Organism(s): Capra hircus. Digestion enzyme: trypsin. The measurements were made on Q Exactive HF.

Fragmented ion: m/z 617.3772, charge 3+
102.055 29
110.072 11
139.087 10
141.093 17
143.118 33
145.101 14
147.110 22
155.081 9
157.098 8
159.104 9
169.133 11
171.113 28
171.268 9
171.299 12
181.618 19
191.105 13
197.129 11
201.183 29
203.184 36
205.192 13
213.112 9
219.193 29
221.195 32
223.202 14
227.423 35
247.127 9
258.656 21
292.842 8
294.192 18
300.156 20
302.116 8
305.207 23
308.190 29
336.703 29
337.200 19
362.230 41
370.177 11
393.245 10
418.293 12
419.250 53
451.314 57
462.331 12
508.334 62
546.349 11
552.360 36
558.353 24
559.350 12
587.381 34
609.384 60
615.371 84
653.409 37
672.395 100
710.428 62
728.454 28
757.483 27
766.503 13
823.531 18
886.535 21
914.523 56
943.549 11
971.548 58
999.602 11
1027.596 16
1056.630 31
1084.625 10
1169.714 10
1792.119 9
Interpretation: [+304.2054]-GPVGLE[+57.0215]GLLTTK[+304.2054]
Conf.: 0.85
Molecular formula: C69[13C]14H144N20[15N]2O24
Monoisotopic mass: 1849.1134 Da
Peak annotations:
362.230: b1
451.314: y1
552.360: y2
558.353: b3
587.381: a4
615.371: b4
653.409: y3
728.454: b5
766.503: y4
914.523: b6
943.549: a7
971.548: b7
1056.630: a8
1084.625: b8